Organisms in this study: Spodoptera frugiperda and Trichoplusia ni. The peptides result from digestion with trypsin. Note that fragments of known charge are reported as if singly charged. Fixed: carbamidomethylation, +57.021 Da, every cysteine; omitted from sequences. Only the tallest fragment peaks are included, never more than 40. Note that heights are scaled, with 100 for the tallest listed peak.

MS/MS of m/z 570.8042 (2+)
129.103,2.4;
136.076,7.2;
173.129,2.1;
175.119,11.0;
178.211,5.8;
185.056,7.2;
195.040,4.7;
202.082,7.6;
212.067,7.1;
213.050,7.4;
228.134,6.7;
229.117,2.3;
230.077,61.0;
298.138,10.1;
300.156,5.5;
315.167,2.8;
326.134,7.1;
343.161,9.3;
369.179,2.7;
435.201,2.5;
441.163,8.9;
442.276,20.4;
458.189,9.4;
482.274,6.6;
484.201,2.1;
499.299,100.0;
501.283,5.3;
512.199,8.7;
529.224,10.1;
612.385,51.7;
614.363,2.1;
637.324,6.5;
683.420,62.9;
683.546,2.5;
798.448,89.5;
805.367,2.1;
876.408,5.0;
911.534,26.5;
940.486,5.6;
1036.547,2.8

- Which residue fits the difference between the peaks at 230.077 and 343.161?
  Measured gap 113.084 versus residue mass 113.084: a match to leucine or isoleucine (L/I).

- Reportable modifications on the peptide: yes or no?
  No modification to report.

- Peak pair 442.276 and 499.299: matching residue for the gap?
  Measured gap 57.023 versus residue mass 57.021: a match to glycine (G).

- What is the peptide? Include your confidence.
    DNLDAIGPAVR | secure

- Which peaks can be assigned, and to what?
  175.12 y1, 202.08 a2, 212.07 b2-H2O, 213.05 b2-NH3, 228.13 internal NL, 229.12 internal LD, 230.08 b2, 300.16 internal LDA, 315.17 a3, 326.13 b3-NH3, 343.16 b3, 441.16 b4-NH3, 442.28 y4, 458.19 b4, 482.27 y5-NH3, 499.30 y5, 512.20 b5-NH3, 529.22 b5, 612.39 y6, 683.42 y7, 798.45 y8, 911.53 y9

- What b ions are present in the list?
  b2, b3, b4 and b5.